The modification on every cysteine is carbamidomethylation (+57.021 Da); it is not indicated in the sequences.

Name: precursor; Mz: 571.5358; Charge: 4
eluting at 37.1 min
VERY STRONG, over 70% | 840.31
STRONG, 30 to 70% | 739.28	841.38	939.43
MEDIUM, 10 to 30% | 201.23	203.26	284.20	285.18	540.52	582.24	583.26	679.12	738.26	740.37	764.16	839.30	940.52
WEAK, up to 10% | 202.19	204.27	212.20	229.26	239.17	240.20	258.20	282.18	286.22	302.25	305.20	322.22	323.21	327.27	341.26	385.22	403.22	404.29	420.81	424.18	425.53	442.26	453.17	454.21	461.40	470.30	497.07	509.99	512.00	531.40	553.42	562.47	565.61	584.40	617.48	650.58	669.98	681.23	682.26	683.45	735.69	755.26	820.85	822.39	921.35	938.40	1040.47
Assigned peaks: 201.23 b2, 282.18 b3-H2O, 453.17 y13+++, 679.12 y13++, 739.28 b7-H2O, 764.16 y15++
Ranked matches:
1) EAVENTLGIGSGHGPTNHFAFK (confidence 90%)
PTMs: none; Molecular formula: C101H151N29O32; Precursor mass error: +2.7 ppm; Share of listed intensity explained: 16%; Bond coverage: 3 of 21; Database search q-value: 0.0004; Organism: Bacillus subtilis; Observed mass: 2282.114 Da; Order not shown by the fragments: E1-A2, V3-L7, G8-I9, G10-K22

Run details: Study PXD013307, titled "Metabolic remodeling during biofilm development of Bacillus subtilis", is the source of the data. organism=Bacillus subtilis subsp. subtilis NCIB 3610 = ATCC 6051 = DSM 10. Proteolysis: trypsin. MS2 fragmentation method: HCD. Low-resolution MS/MS; allow 0.5 m/z on fragment masses.